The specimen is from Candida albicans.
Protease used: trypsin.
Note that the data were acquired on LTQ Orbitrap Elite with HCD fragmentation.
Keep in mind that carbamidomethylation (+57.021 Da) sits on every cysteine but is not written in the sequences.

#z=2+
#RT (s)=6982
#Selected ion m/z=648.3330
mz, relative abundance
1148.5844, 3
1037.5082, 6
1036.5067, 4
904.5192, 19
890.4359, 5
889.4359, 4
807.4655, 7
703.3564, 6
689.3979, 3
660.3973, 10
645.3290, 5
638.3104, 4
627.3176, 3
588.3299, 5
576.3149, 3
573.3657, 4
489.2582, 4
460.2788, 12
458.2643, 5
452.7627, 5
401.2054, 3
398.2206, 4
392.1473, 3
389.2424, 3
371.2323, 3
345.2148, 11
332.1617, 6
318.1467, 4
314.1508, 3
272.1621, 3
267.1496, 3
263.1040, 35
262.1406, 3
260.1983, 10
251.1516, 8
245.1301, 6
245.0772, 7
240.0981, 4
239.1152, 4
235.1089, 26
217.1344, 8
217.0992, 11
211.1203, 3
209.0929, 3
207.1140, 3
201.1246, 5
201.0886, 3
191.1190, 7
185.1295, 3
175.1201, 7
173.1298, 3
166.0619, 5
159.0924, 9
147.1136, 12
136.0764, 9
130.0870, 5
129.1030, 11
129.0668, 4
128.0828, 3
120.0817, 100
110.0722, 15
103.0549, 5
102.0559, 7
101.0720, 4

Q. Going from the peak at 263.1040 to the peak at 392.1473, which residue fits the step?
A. The gap amounts to 129.0433; the matching residue is glutamate (E) at residue mass 129.0426.

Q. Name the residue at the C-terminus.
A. Lysine, K.

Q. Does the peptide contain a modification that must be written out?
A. Negative.

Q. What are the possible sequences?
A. FDEPFSIAELK [99%]

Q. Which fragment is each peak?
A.
147.1136	y1
260.1983	y2
389.2424	y3
460.2788	y4
573.3657	y5
660.3973	y6
807.4655	y7
904.5192	y8
452.7627	y8²⁺
1148.5844	y10
263.1040	b2
392.1473	b3
129.1030	y1-H2O
130.0870	y1-NH3
371.2323	y3-H2O
235.1089	a2
173.1298	int SI-CO
185.1295	int IA
201.0886	int AE
201.1246	int SI
217.1344	int PF-CO
245.0772	int DE
245.1301	int PF
272.1621	int SIA
314.1508	int PFS-H2O
332.1617	int PFS
401.2054	int SIAE
645.3290	int PFSIAE
102.0559	immonium E
120.0817	immonium F
Likely co-fragmented peptide: QQFWDVWQR (2+, m/z 646.82): y1 175.1201, y3 489.2582, y4 588.3299, y5 703.3564, y6 889.4359, y7 1036.5067